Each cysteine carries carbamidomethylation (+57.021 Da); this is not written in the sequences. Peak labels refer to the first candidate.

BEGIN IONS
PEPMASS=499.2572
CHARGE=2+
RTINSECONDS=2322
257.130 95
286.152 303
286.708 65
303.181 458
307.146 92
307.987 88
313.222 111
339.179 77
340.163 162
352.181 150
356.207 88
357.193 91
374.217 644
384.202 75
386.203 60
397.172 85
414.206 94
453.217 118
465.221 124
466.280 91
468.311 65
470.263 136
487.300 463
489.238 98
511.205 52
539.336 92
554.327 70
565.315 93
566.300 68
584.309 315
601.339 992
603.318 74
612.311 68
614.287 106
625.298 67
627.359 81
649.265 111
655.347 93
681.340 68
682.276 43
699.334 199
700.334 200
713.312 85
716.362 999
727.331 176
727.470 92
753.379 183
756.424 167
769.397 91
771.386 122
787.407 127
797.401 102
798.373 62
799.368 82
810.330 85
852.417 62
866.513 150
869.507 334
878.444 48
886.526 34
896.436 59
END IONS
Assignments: 303.181 -> y2 +QR, 374.217 -> y3 +A, 487.300 -> y4 +L, 601.339 -> y5 +N, 716.362 -> y6 +D, 787.407 -> y7 +A, 397.172 -> b4, 511.205 -> b5 +N, 286.152 -> y2-NH3, 356.207 -> y3-H2O, 357.193 -> y3-NH3, 470.263 -> y4-NH3, 584.309 -> y5-NH3, 699.334 -> y6-NH3, 769.397 -> y7-H2O
Candidates:
1. (-17.03)-QVADNLAQR (confidence 99%)
Modifications: cyclisation to pyroglutamate on the N-terminus | Monoisotopic mass: 996.4989 Da | Backbone bonds with an ion: 6 of 8 | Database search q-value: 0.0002 | From protein: 3-deoxy-manno-octulosonate cytidylyltransferase (kdsB, Q8XDG6) | Protein positions: 111-119 | Order not fixed by the main ion series: Q1-V2, Q8-R9

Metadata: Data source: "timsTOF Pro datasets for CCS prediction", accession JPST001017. Source organism: Escherichia coli. Sample conditions: run type: fraction series; extract: tryptic digest, SCX StageTip fractionation; fraction: SCX fraction 2. Protein cleavage by trypsin. Acquisition instrument: timsTOF Pro.